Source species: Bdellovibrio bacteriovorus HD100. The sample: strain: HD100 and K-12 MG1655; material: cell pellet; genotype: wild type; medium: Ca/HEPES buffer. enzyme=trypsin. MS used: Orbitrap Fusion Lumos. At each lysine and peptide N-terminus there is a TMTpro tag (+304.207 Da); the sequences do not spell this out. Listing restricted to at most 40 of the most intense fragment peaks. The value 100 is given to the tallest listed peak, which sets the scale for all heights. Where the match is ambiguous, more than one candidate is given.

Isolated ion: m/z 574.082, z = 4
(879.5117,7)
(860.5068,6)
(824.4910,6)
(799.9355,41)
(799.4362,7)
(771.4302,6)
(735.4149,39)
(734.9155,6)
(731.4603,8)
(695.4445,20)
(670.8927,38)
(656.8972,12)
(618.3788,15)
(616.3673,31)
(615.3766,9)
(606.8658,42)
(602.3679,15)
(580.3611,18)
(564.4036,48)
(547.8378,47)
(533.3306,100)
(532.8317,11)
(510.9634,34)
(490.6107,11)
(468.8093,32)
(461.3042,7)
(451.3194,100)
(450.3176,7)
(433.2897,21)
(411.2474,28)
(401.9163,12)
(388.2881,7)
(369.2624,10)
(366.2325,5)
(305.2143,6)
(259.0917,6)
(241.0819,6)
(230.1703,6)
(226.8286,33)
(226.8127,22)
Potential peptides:
1. KQAEFQEEMLK 0.99
Modified residues: only the fixed ones; Elemental formula: C84[13C]21H172N18[15N]6O29S; Theoretical neutral mass: 2292.2969 Da; Matched intensity: 58%; Bonds covered: 10 of 10; Organism: Bdellovibrio bacteriovorus
Assignments: 451.32 y1+ | 564.40 y2+ | 695.44 y3+ | 824.49 y4+ | 369.26 b1++ | 433.29 b2++ | 468.81 b3++ | 533.33 b4++ | 606.87 b5++ | 670.89 b6++ | 735.41 b7++ | 799.94 b8++ | 241.08 int(EE-H2O) | 259.09 int(EE) | 305.21 cleaved tag